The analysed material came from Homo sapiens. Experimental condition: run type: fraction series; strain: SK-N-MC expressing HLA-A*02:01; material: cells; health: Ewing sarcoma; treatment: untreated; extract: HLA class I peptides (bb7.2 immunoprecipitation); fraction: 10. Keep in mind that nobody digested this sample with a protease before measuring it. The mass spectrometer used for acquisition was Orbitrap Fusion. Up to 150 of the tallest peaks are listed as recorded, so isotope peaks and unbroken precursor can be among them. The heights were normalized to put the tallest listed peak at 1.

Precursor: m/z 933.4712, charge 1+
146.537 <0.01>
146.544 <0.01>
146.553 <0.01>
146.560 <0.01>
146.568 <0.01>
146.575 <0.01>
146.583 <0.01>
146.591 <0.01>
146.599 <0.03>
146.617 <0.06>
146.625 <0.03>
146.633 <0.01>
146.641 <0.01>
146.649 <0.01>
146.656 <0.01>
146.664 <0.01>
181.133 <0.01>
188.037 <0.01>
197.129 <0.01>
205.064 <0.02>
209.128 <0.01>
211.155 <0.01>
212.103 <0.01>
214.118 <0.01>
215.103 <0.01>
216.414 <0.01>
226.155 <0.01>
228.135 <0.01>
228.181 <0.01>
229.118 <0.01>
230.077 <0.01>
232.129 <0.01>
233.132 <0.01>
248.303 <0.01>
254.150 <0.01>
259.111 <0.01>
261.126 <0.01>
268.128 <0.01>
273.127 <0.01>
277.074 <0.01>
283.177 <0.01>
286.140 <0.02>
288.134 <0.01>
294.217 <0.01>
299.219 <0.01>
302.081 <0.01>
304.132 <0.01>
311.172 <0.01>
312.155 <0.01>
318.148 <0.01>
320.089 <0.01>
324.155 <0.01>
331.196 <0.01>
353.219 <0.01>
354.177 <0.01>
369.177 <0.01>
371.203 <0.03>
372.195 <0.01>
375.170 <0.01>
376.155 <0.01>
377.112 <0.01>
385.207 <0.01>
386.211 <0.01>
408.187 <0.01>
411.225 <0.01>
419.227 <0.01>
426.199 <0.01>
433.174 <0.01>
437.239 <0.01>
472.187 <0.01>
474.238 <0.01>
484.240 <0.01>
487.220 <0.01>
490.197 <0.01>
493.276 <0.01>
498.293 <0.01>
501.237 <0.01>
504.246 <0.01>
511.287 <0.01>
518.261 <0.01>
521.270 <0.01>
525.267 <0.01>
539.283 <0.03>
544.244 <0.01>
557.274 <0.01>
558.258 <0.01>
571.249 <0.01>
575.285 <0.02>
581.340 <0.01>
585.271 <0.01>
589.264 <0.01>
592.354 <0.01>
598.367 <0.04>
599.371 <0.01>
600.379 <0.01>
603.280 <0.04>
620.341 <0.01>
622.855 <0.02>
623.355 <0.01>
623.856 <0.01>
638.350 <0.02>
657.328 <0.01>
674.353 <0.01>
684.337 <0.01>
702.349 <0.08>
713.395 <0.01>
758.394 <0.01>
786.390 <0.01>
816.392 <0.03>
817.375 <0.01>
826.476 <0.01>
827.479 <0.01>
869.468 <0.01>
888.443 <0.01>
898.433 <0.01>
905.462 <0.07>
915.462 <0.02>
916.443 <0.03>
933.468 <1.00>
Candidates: {"GM(ox)LDGLVNV": "99%"}
Calculated monoisotopic mass: 932.4637 Da
Precursor mass error: +0.2 ppm
Matched intensity: 65%
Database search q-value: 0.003
Peak identities: 933.468 precursor, 702.349 b7, 603.280 b6, 539.283 b6-CH4SO, 916.443 precursor-NH3, 816.392 b8, 638.350 b7-CH4SO, 205.064 b2, 575.285 a6, 286.140 internal LDG, 915.462 precursor-H2O, 674.353 a7, 385.207 internal DGLV, 684.337 b7-H2O, 490.197 b5, 433.174 b4, 585.271 b6-H2O, 426.199 b5-CH4SO, 232.129 y2, 869.468 precursor-CH4SO, 472.187 b5-H2O, 369.177 b4-CH4SO, 318.148 b3, 214.118 y2-H2O, 376.155 internal M(ox)LD, 254.150 b3-CH4SO, 386.211 internal DGLV M+1, 331.196 y3, 233.132 y2 M+1